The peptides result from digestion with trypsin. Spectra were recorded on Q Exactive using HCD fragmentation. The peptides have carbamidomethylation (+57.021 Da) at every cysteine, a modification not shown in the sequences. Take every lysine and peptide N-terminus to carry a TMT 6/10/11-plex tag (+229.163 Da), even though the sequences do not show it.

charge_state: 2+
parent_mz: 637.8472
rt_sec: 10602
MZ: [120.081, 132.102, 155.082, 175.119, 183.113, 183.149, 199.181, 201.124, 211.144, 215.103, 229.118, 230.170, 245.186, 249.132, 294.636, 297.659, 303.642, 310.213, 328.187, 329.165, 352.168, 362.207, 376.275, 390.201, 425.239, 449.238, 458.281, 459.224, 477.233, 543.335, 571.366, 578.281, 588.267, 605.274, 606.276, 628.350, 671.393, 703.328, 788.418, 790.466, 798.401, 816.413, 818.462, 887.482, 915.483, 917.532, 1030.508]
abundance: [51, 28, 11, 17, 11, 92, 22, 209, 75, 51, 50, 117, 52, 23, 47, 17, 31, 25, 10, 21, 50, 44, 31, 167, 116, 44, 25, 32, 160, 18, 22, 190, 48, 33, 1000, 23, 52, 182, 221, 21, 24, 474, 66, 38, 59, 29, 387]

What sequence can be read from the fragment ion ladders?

Precursor: m/z 637.8472; charge: 2+; neutral mass: 1273.680 Da.

Stepping through the b ions from the N-terminus, beginning from a proton (1.007):
b1 390.201: +389.194 = C(+57.02) with the terminal +229.16
b2 477.233: +87.032 = S
b3 606.276: +129.043 = E
b4 703.328: +97.052 = P
b5 816.413: +113.085 = L/I
b6 915.483: +99.070 = V
b7 1030.508: +115.025 = D
Beyond the last b ion, up to the whole peptide (MH+, less water): 226.17 = a gap consistent with L/I + L/I

That gives CSEPLVD[226.17 Da]; these steps do not settle the rest. L is written for L/I.

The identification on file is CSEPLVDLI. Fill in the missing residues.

LI accounts for the 226.17 gap (calc. 226.168).
Calculated mass 1273.679 Da; observed 1273.680 Da.

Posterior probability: 0.99
Annotation:
132.102 y1
183.149 int(PL-CO)
201.124 int(DL-CO)
211.144 int(PL)
215.103 int(VD)
229.118 int(DL)
230.170 cleaved tag
245.186 y2
310.213 int(PLV)
328.187 int(LVD)
362.207 a1
390.201 b1
425.239 int(PLVD)
449.238 a2
459.224 b2-H2O
477.233 b2
578.281 a3
588.267 b3-H2O
606.276 b3
703.328 b4
788.418 a5
798.401 b5-H2O
816.413 b5
887.482 a6
915.483 b6
1030.508 b7